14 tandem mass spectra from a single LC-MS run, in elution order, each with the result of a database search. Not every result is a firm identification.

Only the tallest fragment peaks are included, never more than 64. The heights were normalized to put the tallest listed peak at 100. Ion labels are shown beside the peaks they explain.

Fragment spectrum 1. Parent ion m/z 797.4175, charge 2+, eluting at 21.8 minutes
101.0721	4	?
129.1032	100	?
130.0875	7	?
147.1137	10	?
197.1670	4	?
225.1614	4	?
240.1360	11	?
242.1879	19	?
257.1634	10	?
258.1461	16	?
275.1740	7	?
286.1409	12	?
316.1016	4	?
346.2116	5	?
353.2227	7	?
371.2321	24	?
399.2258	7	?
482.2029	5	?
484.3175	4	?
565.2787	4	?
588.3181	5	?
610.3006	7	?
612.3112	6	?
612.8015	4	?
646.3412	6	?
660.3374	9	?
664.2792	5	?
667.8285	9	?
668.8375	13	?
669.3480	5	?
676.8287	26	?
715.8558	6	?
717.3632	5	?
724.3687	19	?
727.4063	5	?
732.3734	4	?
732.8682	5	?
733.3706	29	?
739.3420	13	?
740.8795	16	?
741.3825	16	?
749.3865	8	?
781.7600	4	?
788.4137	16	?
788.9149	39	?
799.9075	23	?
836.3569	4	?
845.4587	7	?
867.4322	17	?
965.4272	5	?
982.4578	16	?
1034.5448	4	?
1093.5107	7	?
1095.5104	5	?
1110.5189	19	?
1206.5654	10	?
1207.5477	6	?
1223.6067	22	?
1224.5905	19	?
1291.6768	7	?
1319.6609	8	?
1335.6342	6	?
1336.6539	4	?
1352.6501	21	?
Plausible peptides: unassigned

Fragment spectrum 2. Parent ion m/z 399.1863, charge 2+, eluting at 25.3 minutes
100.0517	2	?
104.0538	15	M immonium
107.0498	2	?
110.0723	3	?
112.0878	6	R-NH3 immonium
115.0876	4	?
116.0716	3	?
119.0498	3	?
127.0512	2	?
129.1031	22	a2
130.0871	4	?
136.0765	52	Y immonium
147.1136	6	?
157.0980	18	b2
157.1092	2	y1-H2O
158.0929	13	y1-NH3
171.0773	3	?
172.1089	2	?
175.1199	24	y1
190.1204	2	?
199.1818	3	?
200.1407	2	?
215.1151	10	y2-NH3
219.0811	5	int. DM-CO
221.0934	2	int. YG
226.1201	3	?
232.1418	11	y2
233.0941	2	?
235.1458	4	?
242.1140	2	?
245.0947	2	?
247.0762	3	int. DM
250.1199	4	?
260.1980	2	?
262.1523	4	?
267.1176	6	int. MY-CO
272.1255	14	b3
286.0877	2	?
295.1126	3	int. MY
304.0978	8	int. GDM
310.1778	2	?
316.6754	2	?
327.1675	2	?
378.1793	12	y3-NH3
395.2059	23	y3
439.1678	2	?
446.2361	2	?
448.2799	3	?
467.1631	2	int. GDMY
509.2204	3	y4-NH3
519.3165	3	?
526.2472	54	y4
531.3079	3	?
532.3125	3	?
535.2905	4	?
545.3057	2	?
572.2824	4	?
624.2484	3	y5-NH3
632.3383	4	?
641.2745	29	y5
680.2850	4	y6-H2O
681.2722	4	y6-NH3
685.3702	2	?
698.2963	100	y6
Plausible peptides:
1) VGDMYGR (95%)
Elemental formula: C33H52N10O11S
Calculated mass: 796.3538 Da
Precursor error: +5.4 ppm
Residues the ladder does not order: none

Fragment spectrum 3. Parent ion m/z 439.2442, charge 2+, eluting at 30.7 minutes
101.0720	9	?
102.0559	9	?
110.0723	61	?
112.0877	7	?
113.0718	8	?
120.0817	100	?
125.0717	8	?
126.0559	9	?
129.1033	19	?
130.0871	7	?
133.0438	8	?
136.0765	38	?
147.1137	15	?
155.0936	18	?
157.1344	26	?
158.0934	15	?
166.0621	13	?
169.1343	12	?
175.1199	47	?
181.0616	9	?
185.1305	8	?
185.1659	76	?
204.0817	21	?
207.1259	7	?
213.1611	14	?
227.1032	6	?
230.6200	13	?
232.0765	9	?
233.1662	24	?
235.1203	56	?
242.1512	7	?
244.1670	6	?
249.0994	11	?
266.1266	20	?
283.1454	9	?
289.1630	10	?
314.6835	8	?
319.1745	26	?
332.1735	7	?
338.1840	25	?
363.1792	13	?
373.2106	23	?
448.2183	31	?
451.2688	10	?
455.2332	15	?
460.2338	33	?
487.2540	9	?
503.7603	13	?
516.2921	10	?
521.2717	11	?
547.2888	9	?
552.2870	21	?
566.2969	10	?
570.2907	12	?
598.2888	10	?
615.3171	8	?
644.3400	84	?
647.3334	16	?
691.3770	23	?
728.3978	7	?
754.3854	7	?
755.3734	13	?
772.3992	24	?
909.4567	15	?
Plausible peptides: no reliable match

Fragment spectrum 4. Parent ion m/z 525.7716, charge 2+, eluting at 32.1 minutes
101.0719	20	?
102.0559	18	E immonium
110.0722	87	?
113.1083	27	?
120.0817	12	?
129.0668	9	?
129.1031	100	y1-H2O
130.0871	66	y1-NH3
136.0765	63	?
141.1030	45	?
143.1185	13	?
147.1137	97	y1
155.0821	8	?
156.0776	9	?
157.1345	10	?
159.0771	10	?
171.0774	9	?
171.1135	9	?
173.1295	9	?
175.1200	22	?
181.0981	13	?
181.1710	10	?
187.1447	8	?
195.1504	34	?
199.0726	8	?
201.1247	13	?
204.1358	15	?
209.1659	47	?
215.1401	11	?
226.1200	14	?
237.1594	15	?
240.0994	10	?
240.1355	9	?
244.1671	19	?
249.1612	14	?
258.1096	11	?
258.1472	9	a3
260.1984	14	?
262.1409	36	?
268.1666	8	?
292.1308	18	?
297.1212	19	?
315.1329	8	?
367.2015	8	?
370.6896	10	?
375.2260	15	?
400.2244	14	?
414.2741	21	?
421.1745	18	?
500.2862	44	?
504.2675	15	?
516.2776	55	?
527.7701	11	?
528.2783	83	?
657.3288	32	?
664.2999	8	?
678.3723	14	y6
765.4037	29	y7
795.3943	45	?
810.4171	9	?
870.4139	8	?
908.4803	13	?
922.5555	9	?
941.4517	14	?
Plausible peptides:
1) GDISSTTIEK (65%)

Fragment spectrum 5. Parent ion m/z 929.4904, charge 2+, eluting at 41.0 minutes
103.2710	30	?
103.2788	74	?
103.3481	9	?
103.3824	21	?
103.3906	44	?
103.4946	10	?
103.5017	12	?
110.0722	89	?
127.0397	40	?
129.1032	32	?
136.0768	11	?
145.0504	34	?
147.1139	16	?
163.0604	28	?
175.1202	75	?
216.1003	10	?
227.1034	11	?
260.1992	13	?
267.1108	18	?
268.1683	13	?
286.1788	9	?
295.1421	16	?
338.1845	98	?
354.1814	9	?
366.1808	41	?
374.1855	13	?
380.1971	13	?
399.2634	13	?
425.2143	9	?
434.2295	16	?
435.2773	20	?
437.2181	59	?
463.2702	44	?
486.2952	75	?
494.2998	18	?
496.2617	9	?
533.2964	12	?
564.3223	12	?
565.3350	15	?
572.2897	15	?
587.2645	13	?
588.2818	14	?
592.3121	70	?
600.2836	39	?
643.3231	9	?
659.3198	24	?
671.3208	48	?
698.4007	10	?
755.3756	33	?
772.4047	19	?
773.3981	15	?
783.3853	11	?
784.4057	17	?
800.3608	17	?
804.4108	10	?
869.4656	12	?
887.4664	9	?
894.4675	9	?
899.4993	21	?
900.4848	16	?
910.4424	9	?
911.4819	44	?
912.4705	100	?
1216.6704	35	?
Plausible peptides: none found

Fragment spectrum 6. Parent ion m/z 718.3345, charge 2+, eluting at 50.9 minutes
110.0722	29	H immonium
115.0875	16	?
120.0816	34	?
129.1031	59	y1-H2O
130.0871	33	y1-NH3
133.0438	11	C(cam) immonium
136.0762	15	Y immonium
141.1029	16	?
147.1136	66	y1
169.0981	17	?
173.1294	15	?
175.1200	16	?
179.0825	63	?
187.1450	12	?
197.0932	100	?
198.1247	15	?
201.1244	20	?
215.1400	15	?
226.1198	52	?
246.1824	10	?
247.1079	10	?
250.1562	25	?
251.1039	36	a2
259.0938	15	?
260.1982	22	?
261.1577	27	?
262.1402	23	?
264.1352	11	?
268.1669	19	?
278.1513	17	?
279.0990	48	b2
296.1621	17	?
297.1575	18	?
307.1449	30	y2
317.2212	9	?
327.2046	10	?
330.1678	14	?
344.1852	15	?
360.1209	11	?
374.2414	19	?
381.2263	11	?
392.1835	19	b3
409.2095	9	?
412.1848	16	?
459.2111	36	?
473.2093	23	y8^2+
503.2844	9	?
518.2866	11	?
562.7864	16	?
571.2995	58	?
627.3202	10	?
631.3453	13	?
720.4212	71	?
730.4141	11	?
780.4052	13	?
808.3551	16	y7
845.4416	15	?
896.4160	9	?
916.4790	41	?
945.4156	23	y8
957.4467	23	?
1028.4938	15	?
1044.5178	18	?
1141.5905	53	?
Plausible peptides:
1) DYLVHDEGSIC(+57.02)K (85%)
Elemental formula: C61H94N16O22S
Calculated mass: 1434.6449 Da
Precursor error: +6.6 ppm
Residues the ladder does not order: D1-Y2, D6-I10

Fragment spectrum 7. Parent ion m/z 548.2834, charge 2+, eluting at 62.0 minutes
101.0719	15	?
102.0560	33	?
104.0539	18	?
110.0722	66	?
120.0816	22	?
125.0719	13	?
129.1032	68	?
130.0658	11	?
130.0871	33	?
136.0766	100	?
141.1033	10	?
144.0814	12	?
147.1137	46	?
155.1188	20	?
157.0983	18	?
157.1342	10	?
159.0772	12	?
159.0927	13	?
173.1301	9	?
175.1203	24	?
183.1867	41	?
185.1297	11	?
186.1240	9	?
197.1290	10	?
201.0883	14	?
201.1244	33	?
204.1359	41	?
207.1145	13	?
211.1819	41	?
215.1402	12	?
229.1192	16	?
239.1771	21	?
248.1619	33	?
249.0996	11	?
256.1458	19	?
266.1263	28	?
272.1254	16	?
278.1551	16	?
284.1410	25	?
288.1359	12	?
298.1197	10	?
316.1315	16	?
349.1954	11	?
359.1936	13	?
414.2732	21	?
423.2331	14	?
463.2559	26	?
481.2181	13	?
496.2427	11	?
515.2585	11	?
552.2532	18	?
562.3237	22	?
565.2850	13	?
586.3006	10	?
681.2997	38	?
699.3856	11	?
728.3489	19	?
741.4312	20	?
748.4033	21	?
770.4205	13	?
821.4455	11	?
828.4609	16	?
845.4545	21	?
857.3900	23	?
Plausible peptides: none found

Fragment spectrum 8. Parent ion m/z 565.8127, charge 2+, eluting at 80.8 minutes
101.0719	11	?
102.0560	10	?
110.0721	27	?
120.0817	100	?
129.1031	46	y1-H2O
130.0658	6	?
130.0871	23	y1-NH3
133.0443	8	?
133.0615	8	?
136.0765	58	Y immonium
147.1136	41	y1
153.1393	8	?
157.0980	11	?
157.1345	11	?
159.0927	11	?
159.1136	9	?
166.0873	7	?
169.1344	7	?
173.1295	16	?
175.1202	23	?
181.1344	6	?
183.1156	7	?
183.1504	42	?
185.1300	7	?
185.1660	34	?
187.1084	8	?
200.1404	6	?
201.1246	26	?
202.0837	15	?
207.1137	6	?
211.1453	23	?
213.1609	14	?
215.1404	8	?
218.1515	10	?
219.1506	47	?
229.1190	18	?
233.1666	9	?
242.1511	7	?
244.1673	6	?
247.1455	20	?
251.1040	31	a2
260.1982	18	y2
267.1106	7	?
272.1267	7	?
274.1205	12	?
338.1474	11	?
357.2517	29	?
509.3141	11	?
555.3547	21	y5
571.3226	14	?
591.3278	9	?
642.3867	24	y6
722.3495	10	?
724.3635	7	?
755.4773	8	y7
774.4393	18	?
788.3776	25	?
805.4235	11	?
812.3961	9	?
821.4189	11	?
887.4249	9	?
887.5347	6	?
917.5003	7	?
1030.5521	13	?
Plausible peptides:
1) DYPLSPPTLK (90%)
Elemental formula: C53H83N11O16
Calculated mass: 1129.6019 Da
Precursor error: +7.9 ppm
Residues the ladder does not order: D1-P3, P6-T8

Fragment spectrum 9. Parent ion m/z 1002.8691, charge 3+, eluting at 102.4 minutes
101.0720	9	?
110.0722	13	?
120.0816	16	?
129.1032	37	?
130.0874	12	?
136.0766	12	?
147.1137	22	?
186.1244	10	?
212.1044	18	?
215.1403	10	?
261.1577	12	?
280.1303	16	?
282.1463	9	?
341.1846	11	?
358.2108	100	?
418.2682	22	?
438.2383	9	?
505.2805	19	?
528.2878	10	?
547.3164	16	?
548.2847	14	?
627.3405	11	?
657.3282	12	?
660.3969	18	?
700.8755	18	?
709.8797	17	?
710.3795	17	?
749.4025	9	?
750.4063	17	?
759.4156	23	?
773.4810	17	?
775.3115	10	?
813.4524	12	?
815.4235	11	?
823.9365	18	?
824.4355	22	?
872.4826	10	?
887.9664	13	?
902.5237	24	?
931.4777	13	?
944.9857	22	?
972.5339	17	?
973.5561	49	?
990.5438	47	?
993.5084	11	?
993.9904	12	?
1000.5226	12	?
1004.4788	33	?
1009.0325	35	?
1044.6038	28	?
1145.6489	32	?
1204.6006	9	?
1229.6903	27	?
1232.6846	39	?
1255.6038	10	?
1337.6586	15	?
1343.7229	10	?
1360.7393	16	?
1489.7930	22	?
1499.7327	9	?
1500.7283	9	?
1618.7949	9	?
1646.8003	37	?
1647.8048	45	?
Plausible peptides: no peptide assigned

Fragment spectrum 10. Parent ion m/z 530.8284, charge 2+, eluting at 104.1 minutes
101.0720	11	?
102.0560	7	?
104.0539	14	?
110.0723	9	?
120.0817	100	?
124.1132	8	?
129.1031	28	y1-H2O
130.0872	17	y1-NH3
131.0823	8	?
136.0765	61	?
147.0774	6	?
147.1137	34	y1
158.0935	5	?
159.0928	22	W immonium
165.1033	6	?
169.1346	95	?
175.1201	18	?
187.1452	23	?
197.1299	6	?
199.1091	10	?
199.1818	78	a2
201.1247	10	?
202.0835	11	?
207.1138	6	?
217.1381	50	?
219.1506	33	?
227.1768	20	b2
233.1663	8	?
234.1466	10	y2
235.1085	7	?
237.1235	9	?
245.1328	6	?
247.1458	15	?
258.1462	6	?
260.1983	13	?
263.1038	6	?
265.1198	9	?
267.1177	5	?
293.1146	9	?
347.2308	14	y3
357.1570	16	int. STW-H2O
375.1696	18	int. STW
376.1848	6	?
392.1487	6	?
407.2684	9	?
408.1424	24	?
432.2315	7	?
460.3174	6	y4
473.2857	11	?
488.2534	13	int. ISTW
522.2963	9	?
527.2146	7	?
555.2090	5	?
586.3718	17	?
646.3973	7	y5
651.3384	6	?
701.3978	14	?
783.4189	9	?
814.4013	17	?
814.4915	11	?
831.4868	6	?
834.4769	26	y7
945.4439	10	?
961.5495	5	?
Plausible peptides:
1) LISTWILSK (95%)
Elemental formula: C51H85N11O13
Calculated mass: 1059.6328 Da
Precursor error: +8.9 ppm
Residues the ladder does not order: S3-T4

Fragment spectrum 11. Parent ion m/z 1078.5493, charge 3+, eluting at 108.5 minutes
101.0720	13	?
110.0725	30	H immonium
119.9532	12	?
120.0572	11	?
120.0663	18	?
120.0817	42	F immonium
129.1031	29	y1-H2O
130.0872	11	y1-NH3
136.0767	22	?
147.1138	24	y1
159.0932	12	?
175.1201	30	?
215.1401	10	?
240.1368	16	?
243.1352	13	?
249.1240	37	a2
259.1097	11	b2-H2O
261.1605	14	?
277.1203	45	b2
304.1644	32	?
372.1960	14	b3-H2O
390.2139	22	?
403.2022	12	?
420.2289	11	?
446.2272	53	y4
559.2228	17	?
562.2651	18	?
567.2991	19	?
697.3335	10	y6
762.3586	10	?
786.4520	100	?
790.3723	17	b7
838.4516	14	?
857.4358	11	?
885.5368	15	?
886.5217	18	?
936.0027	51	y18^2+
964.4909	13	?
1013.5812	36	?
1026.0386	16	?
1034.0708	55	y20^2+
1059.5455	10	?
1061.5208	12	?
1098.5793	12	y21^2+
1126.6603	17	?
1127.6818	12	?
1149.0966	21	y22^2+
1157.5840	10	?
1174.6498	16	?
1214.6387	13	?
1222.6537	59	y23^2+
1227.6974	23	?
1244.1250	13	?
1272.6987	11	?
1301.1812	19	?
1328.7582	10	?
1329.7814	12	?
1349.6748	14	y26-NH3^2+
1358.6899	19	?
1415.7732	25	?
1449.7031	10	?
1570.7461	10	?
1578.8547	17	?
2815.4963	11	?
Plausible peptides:
1) EFLEDGVFTEPVPGNRPNGGLVIVNHPSDK (90%)
Elemental formula: C144H221N39O46
Calculated mass: 3232.6153 Da
Precursor error: +3.3 ppm
Residues the ladder does not order: E1-F2, L3-V7, P11-V12, P13-V24, N25-H26, P27-D29
Likely interfering peptide: EFGNEYSTTIQVPSQVLSR, charge 2, m/z 1078.04; its peaks: y1 175.1201, y7 786.4520, y9 1013.5812, y10 1126.6603, y12 1328.7582, y14 1578.8547

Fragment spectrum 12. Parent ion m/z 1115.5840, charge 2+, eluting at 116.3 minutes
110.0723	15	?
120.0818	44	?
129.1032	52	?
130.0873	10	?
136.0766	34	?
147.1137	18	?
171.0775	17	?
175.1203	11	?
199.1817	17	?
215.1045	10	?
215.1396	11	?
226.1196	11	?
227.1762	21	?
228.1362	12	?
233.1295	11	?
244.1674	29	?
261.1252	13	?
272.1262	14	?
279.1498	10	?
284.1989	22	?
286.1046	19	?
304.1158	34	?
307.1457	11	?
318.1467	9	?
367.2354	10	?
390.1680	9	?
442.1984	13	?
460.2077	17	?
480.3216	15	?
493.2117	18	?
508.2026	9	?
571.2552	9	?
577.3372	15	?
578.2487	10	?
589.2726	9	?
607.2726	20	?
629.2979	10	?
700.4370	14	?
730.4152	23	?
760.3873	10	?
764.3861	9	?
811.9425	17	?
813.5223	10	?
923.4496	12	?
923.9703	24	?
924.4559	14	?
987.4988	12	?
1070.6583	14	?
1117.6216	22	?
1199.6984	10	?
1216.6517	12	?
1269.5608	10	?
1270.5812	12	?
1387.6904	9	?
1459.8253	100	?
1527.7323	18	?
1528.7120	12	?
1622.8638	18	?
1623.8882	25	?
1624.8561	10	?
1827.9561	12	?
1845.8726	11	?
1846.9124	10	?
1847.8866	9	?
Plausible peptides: unidentified
Seems to contain ions of: STDVGFYPYEGSIINLTKPK, charge 2, m/z 1115.09; its peaks: y1 147.1137, y2 244.1674, b3 304.1158, b6 607.2726, y6 700.4370, y7 813.5223, y10 1070.6583, y11 1199.6984

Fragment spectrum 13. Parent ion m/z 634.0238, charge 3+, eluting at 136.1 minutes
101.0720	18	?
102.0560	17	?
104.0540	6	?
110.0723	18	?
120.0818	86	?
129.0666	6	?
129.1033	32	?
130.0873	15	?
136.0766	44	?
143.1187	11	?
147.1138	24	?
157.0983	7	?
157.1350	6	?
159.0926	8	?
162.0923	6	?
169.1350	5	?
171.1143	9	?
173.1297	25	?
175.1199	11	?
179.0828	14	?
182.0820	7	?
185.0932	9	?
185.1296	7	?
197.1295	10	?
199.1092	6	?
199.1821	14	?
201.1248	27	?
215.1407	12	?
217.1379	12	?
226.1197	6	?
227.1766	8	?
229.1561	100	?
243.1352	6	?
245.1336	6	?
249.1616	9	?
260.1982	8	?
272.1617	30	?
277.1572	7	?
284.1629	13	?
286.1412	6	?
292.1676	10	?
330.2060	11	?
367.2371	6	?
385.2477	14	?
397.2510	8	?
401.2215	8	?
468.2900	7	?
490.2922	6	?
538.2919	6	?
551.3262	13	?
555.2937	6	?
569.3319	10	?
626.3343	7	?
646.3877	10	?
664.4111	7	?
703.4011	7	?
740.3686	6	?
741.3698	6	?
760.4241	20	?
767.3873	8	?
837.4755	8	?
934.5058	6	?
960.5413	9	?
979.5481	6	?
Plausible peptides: not identified

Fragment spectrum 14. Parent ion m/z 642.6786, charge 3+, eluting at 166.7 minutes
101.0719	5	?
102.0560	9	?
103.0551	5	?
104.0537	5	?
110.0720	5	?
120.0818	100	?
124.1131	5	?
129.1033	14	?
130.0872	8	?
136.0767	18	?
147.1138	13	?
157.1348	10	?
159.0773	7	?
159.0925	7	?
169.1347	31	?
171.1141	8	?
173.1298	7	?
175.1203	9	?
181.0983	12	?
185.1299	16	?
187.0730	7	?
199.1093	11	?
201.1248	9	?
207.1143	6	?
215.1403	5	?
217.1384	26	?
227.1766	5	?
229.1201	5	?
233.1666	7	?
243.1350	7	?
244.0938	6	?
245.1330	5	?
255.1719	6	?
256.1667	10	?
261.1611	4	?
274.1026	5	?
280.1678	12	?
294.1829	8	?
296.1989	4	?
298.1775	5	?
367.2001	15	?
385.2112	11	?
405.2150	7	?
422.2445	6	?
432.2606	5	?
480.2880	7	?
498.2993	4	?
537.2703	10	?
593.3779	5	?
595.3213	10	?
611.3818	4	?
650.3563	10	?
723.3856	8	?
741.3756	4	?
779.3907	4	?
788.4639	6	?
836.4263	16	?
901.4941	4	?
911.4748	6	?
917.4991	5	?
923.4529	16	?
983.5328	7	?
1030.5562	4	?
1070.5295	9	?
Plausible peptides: unassigned

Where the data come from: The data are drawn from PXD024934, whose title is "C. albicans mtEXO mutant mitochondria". In terms of species, the sample is from Candida albicans. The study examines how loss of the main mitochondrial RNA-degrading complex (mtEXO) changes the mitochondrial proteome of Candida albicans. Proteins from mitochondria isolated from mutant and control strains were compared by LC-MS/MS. enzyme=trypsin. Tandem mass spectra were obtained on LTQ Orbitrap Elite by means of HCD fragmentation.